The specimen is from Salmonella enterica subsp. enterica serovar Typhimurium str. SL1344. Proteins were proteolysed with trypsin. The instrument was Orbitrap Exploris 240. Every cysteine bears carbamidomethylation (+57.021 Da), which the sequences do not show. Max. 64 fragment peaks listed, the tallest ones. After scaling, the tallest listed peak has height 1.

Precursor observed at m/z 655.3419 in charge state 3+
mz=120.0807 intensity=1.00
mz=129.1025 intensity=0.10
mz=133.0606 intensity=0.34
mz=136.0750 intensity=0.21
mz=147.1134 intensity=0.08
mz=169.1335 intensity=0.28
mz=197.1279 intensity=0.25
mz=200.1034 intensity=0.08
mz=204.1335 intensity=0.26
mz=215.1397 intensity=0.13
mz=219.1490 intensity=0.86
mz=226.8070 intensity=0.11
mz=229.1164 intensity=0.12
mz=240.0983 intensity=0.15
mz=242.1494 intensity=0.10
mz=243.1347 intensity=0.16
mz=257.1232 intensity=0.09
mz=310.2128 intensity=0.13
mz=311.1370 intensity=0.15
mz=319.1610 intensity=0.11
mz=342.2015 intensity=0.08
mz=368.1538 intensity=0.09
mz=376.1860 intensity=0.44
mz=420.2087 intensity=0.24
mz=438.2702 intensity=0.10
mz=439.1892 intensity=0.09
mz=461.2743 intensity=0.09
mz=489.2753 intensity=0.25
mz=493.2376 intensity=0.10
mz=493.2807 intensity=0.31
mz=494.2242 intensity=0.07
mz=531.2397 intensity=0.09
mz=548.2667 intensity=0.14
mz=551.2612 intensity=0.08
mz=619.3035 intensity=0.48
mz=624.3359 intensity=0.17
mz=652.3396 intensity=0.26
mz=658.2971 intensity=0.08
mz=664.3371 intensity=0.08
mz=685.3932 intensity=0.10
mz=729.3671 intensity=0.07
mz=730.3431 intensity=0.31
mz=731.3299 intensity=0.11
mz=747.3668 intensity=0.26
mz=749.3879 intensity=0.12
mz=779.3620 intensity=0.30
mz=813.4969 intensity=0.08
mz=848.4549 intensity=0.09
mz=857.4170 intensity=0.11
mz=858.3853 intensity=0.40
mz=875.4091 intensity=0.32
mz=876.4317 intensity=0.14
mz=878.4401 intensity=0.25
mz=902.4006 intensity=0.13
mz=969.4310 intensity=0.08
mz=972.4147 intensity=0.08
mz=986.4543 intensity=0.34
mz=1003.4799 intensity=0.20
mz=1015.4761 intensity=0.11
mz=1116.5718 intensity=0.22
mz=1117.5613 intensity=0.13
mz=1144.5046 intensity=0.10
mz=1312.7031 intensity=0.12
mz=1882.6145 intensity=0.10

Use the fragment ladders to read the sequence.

From precursor m/z 655.3419 and charge 3+, the neutral mass comes to 1963.004 Da.

Reading the y ions from the C-terminus, with water plus a proton (19.018) as the start:
y1 147.1134: +128.0956 = K
y2 204.1335: +57.0201 = G
y3 319.1610: +115.0275 = D
y4 420.2087: +101.0477 = T
y5 548.2667: +128.0580 = Q
y6 619.3035: +71.0368 = A
y7 747.3668: +128.0633 = Q
y8 875.4091: +128.0423 = Q
y9 1003.4799: +128.0708 = Q
y10 1116.5718: +113.0919 = L/I
y12 1312.7031: +196.1313 = a gap consistent with P + V
From the last y ion to the whole peptide (MH+): 651.31 = an open gap

Reading the b ions from the N-terminus, with a proton (1.007) as the start:
b(n) 376.1860: +375.1787 = an open gap
b(n) 489.2753: +113.0893 = L/I
b(n) 652.3396: +163.0643 = Y
b(n) 749.3879: +97.0483 = P
b(n) 848.4549: +99.0670 = V

Combined: [gap 375.1787]LYPVLQQQAQTDGK. These steps give only the mass of each gap. L = Leu or Ile.

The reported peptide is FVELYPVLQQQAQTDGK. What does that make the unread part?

375.1787 Da is FVE, whose residues add up to 375.179.
Calculated mass 1963.005 Da; observed 1963.004 Da.

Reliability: confident
Ion assignments:
y1: 147.11
y2: 204.13
y3: 319.16
y4: 420.21
y5: 548.27
y6: 619.30
y7: 747.37
y8: 875.41
y9: 1003.48
y10: 1116.57
y12: 1312.70
b3: 376.19
b4: 489.28
b5: 652.34
b6: 749.39
b7: 848.45
y1-H2O: 129.10
y5-NH3: 531.24
y7-NH3: 730.34
y8-H2O: 857.42
y8-NH3: 858.39
y9-NH3: 986.45
y9-H2O++: 493.24
a2: 219.15
a4: 461.27
a5: 624.34
internal PV-CO: 169.13
internal PV: 197.13
internal QA: 200.10
internal EL-CO: 215.14
internal VE: 229.12
internal LQ: 242.15
internal EL: 243.13
internal QQ: 257.12
internal PVL: 310.21
internal VEL: 342.20
internal PVLQ: 438.27
immonium F: 120.08
immonium Y: 136.08